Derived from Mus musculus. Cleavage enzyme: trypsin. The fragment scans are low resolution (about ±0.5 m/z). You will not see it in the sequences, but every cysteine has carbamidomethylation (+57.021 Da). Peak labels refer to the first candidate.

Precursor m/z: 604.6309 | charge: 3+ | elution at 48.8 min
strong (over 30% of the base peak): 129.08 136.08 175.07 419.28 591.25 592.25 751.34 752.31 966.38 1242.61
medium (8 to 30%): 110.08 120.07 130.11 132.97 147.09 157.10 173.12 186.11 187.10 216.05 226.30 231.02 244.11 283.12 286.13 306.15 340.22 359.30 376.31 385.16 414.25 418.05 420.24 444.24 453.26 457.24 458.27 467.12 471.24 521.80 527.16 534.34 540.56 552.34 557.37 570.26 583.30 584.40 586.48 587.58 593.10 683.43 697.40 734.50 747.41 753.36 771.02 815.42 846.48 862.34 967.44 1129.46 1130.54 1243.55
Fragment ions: 175.07 = y1 +R | 306.15 = y2 +M | 419.28 = y3 +L | 534.34 = y4 +D | 591.25 = y5 +G | 751.34 = y6 +C | 376.31 = y6++ | 966.38 = y8 +SQ | 1129.46 = y9 +Y | 1242.61 = y10 +L | 771.02 = y13++ +GKI | 157.10 = b2 +VG | 457.24 = b5 +DGK | 570.26 = b6 +I | 683.43 = b7 +L | 846.48 = b8 +Y | 467.12 = b9++ +S | 697.40 = b13++ | 862.34 = y7-NH3 | 552.34 = b6-H2O | 129.08 = a2 | 244.11 = a3 | 136.08 = Y immonium | 420.24 = y3 13C | 592.25 = y5 13C | 752.31 = y6 13C | 967.44 = y8 13C | 1130.54 = y9 13C | 1243.55 = y10 13C
Hits:
* VGDGKILYSQCGDLMR (high, 99%)
Chemical formula: C76H126N22O25S2
Monoisotopic mass: 1810.8706 Da
Precursor error: +0.2 ppm
Explained intensity: 60%
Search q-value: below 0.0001